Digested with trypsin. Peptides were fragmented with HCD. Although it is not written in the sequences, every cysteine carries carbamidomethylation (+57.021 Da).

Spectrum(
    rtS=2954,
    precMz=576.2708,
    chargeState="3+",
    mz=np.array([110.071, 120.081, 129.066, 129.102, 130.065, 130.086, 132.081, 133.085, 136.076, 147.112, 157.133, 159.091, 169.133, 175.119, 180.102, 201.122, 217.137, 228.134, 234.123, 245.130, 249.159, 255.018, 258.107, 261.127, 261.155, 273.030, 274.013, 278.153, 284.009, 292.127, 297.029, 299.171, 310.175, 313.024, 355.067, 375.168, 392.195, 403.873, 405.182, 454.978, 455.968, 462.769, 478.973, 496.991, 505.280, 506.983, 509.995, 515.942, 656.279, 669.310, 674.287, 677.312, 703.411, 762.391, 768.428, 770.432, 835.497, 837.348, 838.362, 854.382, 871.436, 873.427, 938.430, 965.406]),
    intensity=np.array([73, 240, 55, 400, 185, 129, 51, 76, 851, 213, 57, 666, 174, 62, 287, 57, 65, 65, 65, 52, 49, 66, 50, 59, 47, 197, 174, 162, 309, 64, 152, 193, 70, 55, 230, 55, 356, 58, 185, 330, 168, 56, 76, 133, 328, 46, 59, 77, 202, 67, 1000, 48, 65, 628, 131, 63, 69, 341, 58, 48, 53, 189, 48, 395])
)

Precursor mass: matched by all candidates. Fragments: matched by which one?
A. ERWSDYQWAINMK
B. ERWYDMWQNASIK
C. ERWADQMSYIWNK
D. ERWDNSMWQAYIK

Choose A, ERWSDYQWAINMK. Matched b and y ions by option: 8 for A, 1 for B, 2 for C and 1 for D.

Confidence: high, 99%
Ions assigned: 129.102 y1-H2O | 130.086 y1-NH3 | 136.076 imm Y | 147.112 y1 | 159.091 imm W | 228.134 internal IN | 261.127 y2-NH3 | 278.153 y2 | 292.127 internal YQ | 299.171 internal AIN | 375.168 y3-NH3 | 392.195 y3 | 505.280 y4 | 656.279 b5-H2O | 674.287 b5 | 762.391 y6 | 837.348 b6 | 873.427 y7-NH3 | 965.406 b7